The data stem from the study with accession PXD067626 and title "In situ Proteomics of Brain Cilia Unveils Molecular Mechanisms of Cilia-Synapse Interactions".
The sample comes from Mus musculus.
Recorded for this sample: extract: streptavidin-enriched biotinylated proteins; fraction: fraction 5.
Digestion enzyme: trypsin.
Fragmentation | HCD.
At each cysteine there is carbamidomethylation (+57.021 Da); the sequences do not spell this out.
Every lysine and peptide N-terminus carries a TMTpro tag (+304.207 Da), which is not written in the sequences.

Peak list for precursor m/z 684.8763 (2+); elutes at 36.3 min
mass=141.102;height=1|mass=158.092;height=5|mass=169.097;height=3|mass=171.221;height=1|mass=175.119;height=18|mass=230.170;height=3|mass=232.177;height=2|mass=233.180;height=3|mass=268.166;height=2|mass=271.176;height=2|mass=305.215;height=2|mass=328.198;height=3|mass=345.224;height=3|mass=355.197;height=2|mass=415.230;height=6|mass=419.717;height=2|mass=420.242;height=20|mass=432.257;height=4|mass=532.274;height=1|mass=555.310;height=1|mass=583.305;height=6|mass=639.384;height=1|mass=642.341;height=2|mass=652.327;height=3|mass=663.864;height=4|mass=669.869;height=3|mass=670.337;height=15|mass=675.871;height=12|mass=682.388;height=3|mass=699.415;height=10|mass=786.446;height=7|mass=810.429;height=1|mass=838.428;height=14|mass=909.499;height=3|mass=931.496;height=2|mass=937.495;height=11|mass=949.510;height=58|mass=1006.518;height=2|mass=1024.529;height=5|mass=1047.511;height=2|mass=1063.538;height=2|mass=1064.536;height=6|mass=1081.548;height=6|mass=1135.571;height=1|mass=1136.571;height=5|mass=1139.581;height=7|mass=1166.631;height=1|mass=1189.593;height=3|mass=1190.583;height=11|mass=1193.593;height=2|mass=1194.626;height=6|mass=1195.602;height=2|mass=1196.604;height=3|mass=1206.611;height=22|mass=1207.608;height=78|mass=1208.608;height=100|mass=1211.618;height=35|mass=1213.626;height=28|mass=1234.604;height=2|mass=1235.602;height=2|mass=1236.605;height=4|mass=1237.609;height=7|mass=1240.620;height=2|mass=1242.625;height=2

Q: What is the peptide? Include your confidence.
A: DYSPAVSGLR, probability 99%

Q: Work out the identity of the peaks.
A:
- y1-17, 158.092
- y1, 175.119
- internal-PAV, 268.166
- y2-17, 271.176
- tag ion, 305.215
- y3-17, 328.198
- y3, 345.224
- internal-SPAV, 355.197
- y4-17, 415.230
- b1, 420.242
- y4, 432.257
- a2, 555.310
- b2, 583.305
- a3, 642.341
- b3-18, 652.327
- b3, 670.337
- prec-18(2+), 675.871
- y7-17, 682.388
- y7, 699.415
- y8, 786.446
- a5, 810.429
- b5, 838.428
- a6, 909.499
- y9-18, 931.496
- b6, 937.495
- y9, 949.510
- b7-18, 1006.518
- b7, 1024.529
- b8-18, 1063.538
- b8, 1081.548
- a9, 1166.631
- b9, 1194.626

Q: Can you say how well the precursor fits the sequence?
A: Error +0.8 ppm vs. calculated m/z 684.8758.

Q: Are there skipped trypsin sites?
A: None were missed.

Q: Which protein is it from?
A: Microtubule-associated serine/threonine-protein kinase 1 (Mast1, Q9R1L5), residues 958 to 967.